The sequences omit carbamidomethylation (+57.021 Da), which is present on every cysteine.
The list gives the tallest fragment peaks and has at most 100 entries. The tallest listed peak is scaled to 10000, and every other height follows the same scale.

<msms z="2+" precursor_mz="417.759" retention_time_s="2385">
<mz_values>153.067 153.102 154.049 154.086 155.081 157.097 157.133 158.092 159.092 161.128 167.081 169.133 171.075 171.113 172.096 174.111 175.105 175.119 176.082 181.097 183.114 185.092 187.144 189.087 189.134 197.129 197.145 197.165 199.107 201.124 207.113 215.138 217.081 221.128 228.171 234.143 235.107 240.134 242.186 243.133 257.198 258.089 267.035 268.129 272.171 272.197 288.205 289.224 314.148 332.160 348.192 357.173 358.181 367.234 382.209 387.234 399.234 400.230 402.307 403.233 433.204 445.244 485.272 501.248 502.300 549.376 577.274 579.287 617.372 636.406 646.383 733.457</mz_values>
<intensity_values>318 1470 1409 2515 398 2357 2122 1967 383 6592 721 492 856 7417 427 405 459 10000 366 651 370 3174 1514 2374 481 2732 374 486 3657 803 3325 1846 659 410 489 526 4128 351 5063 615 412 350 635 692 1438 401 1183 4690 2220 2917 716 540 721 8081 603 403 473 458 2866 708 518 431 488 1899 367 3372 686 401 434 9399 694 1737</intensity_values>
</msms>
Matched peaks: 161.128 is y_1; 171.113 is a_2; 181.097 is b_2-H2O; 199.107 is b_2; 268.129 is b_3-H2O; 272.197 is y_2-NH3; 289.224 is y_2; 314.148 is int(PSF-H2O); 332.160 is int(PSF); 348.192 is int(SFL); 367.234 is y_6++; 402.307 is y_3; 433.204 is b_4; 445.244 is int(PSFL); 549.376 is y_4; 636.406 is y_5; 733.457 is y_6
First choice: TPSFLKK[Methyl] - leaning or TPSFLK[Methyl]K - doubtful
The fragments leave the site open.
Precursor neutral mass: 833.503 Da

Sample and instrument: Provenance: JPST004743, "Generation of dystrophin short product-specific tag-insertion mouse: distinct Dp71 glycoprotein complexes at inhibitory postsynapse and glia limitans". Biological source: Mus musculus. Digestion protease: trypsin. Mass spectrometer: Q Exactive. Fragmentation method: HCD.